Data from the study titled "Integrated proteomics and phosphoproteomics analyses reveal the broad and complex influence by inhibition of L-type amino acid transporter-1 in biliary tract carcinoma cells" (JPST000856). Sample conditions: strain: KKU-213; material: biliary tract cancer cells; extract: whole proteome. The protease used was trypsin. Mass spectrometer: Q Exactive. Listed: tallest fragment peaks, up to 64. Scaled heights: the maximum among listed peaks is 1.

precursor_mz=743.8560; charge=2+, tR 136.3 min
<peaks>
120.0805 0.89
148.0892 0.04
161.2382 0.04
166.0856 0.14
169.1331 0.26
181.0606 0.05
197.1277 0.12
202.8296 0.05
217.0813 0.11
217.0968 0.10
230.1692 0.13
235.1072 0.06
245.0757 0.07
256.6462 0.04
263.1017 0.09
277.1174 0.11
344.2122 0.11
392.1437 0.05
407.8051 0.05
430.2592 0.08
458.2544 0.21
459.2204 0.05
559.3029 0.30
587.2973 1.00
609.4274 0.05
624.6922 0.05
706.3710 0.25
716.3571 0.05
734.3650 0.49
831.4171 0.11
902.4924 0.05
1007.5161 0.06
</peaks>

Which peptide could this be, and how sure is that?
(+229.16)-NNEFPVFDEF
Posterior probability: 0.99

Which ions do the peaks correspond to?
- y1, 166.0856
- b1, 344.2122
- b2, 458.2544
- b3, 587.2973
- b4, 734.3650
- b5, 831.4171
- y2-H2O, 277.1174
- y3-H2O, 392.1437
- b4-H2O, 716.3571
- a2, 430.2592
- a3, 559.3029
- a4, 706.3710
- internal-PV-CO, 169.1331
- internal-PV, 197.1277
- internal-DE-CO, 217.0813
- internal-FD-CO, 235.1072
- internal-DE, 245.0757
- internal-FD, 263.1017
- internal-PVFD, 459.2204
- imm(F), 120.0805
- whole tag, 230.1692